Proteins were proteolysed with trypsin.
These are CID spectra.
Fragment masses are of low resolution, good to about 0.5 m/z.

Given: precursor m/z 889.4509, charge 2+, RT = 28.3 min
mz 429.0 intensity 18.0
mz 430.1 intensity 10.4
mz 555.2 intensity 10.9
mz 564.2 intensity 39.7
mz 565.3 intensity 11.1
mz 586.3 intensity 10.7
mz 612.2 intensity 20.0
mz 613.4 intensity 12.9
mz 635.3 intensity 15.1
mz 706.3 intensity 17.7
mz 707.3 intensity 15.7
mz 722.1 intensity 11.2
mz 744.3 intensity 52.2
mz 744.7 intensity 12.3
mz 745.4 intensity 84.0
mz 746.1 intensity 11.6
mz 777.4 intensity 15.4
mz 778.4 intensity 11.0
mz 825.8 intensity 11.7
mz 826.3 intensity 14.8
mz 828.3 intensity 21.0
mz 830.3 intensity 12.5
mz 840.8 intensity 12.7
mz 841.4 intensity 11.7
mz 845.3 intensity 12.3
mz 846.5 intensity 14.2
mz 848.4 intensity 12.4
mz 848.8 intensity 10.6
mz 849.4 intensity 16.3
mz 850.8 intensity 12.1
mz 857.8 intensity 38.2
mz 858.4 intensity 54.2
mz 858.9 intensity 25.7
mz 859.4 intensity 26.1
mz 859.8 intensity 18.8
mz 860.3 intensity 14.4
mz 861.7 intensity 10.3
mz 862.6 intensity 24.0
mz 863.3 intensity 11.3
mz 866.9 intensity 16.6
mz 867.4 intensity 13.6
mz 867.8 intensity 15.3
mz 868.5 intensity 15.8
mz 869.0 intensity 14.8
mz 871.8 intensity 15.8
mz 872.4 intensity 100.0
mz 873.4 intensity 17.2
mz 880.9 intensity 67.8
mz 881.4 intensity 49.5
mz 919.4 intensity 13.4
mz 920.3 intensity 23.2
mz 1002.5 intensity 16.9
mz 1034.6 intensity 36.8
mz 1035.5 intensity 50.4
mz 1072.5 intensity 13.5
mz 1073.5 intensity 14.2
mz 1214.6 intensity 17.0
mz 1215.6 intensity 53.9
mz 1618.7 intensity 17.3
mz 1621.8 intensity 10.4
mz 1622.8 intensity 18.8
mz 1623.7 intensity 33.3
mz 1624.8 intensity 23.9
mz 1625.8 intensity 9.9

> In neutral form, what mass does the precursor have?
1776.887 Da, the result of (m/z minus 1.00728) times 2.

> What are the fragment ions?
y5 at 586.3, y7 at 744.3, y8 at 859.4, y11 at 1072.5, y13 at 1214.6, b3 at 564.2, b4 at 635.3, b5 at 706.3, b6 at 777.4, b7 at 848.4, b8 at 919.4, b9 at 1034.6, y8-H2O at 841.4, b7-H2O at 830.3, parent-NH3²⁺ at 881.4, b3 13C at 565.3

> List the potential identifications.
(tmtpro)-SGDAAAAADASPSLNR [99%]

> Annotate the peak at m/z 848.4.
m/z 848.4 is assigned as b7, that is, the first 7 residues (SGDAAAA), charge 1+.

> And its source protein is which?
Erythroid differentiation-related factor 1 (EDRF1, Q3B7T1), residues 1134 to 1149.

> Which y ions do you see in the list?
y5, y7, y8, y11 and y13.

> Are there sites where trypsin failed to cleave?
There are none.